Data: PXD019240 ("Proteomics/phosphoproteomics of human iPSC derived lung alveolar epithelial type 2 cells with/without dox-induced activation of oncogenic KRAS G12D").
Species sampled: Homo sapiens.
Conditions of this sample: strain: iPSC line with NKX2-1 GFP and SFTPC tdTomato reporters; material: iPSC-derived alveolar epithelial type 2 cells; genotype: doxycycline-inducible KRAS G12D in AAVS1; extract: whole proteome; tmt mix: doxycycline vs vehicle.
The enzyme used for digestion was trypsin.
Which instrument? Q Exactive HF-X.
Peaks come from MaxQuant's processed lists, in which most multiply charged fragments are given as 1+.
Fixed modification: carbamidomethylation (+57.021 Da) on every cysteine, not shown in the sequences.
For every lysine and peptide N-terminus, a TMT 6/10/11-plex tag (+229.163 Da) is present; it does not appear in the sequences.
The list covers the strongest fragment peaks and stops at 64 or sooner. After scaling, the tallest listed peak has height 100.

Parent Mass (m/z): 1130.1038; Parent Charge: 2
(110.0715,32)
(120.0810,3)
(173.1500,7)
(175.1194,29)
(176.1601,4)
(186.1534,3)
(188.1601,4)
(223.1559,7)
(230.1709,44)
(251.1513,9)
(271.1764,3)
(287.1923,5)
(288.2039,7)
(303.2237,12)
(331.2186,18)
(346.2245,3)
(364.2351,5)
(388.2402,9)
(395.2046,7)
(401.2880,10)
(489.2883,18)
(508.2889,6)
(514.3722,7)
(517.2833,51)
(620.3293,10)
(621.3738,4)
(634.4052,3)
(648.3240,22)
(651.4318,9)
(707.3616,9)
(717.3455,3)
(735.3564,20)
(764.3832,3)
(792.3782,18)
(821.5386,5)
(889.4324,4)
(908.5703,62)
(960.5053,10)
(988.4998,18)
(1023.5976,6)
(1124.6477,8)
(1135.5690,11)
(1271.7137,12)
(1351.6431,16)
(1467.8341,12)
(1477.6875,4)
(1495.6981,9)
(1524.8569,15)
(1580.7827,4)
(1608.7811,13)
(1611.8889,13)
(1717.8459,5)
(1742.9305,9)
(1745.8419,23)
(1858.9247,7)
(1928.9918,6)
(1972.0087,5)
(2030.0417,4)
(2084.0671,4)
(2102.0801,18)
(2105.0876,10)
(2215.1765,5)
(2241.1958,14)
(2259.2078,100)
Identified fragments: y1 = 175.1194, y2 = 288.2039, y3 = 401.2880, y4 = 514.3722, y5 = 651.4318, y7 = 821.5386, y8 = 908.5703, y9 = 1023.5976, y10 = 1124.6477, y11 = 1271.7137, y13 = 1467.8341, y14 = 1524.8569, y15 = 1611.8889, y16 = 1742.9305, y18 = 1928.9918, b1 = 331.2186, b2 = 388.2402, b3 = 517.2833, b4 = 648.3240, b5 = 735.3564, b6 = 792.3782, b7 = 889.4324, b8 = 988.4998, b9 = 1135.5690, b11 = 1351.6431, b13 = 1495.6981, b14 = 1608.7811, b15 = 1745.8419, b16 = 1858.9247, b17 = 1972.0087, y2-NH3 = 271.1764, y5-NH3 = 634.4052, b5-H2O = 717.3455, b13-H2O = 1477.6875, a1 = 303.2237, a3 = 489.2883, a4 = 620.3293, a5 = 707.3616, a6 = 764.3832, a8 = 960.5053, a14 = 1580.7827, a15 = 1717.8459, parent = 2259.2078, int. IH-CO = 223.1559, int. IH = 251.1513, int. IHI = 364.2351, int. SGIH = 395.2046, imm H = 110.0715, imm F = 120.0810, tag ion = 230.1709
Sequences that fit: {"TGEMSGPVFTDSGIHIILR": 0.99}
Molecular formula: C97[13C]4H164N25[15N]O30S; Monoisotopic mass: 2258.1932 Da; Error: -0.1 ppm; Explained intensity: 89%; Neutral mass: 2258.193 Da; Order not fixed by the main ion series: none